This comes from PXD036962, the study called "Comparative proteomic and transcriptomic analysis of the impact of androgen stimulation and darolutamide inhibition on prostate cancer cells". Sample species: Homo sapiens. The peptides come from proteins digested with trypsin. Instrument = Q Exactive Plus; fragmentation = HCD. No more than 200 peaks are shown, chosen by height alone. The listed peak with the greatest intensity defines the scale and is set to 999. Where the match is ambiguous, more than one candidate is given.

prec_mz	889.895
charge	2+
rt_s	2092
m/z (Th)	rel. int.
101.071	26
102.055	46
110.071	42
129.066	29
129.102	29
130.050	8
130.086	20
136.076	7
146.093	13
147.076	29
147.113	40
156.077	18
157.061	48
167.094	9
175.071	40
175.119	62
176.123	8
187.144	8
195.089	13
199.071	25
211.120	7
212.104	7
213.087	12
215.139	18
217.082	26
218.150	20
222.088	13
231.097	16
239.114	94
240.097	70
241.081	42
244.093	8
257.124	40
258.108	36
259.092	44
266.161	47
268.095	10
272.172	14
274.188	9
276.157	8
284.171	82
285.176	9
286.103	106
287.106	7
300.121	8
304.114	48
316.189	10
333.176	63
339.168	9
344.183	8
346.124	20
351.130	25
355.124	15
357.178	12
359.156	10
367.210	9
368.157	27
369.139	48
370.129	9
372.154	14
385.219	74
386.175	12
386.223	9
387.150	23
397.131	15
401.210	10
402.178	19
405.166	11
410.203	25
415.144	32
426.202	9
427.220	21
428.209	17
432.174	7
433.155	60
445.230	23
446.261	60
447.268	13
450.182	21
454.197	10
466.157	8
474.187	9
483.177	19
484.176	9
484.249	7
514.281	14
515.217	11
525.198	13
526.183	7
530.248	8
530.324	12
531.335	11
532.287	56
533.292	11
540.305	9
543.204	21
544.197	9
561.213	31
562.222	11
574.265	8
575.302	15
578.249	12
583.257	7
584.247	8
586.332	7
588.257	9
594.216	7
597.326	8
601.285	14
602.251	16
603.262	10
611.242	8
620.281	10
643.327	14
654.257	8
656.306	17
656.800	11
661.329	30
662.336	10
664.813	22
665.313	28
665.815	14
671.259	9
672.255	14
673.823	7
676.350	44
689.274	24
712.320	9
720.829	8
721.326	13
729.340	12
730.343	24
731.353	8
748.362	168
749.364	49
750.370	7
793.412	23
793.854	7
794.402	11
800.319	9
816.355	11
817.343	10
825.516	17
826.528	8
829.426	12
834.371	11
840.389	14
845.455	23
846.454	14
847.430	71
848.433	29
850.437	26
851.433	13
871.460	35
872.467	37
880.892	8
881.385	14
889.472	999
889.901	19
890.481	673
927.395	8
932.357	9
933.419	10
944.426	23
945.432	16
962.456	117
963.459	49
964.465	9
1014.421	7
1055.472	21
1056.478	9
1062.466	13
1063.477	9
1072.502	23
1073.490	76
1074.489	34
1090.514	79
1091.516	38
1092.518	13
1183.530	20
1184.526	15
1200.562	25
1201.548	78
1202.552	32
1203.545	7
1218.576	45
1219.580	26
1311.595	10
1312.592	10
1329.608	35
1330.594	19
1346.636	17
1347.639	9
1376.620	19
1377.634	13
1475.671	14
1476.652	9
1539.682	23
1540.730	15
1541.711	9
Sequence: SSEEQQQDVSEFTHK
Conf.: 0.99
Alternatives: none found
Modified residues: none | Formula: C73H111N21O31 | Explained intensity: 44% | Bond coverage: 13 of 14 | Neutral mass: 1777.775 Da | Order taken from the database: none
Fragment matches: 748.36 = y6; 962.46 = y8; 286.10 = b3-H2O; 239.11 = internal TH; 284.17 = y2; 1090.51 = y9; 1201.55 = y10-NH3; 1073.49 = y9-NH3; 385.22 = y3; 847.43 = y7; 240.10 = internal EQ-H2O; 433.16 = b4; 532.29 = y4; 749.36 = y6 iso1; 963.46 = y8 iso1; 157.06 = b2-H2O; 304.11 = b3; 369.14 = internal EEQ-H2O; 266.16 = y2-H2O; 102.06 = Imm-E; 1218.58 = y10; 259.09 = internal EE; 241.08 = internal EE-H2O; 110.07 = Imm-H; 257.12 = internal QQ; 147.11 = y1; 175.07 = b2; 1091.52 = y9 iso1; 258.11 = internal EQ; 1329.61 = y11-NH3; 1074.49 = y9-NH3 iso1; 1202.55 = y10-NH3 iso1; 415.14 = b4-H2O; 561.21 = b5; 661.33 = y5; 848.43 = y7 iso1; 129.10 = y1-H2O; 147.08 = a2; 665.31 = y11-NH3^2; 1219.58 = y10 iso1; 217.08 = internal SE; 101.07 = Imm-Q; 1200.56 = y10-H2O; 199.07 = internal SE-H2O; 689.27 = b6; 387.15 = internal EEQ; 1072.50 = y9-H2O; 664.81 = y11-H2O^2; 543.20 = b5-H2O; 130.09 = y1-NH3; 346.12 = internal SEE; 1346.64 = y11; 231.10 = internal EE-CO; 881.39 = precursor-NH3^2; 665.82 = y11-NH3^2 iso1; 372.15 = internal QQD; 1475.67 = y12; 514.28 = y4-H2O; 1092.52 = y9 iso2; 729.34 = y12-H2O^2; 829.43 = y7-H2O; 533.29 = y4 iso1; 662.34 = y5 iso1; 1347.64 = y11 iso1; 932.36 = b8; 285.18 = y2 iso1; 671.26 = b6-H2O; 367.21 = y3-H2O; 964.47 = y8 iso2; 386.22 = y3 iso1; 880.89 = precursor-H2O^2; 244.09 = internal QD; 750.37 = y6 iso2; 211.12 = internal TH-CO; 793.85 = y13-H2O^2; 1203.55 = y10-NH3 iso2; 673.82 = y11^2; 287.11 = b3-H2O iso1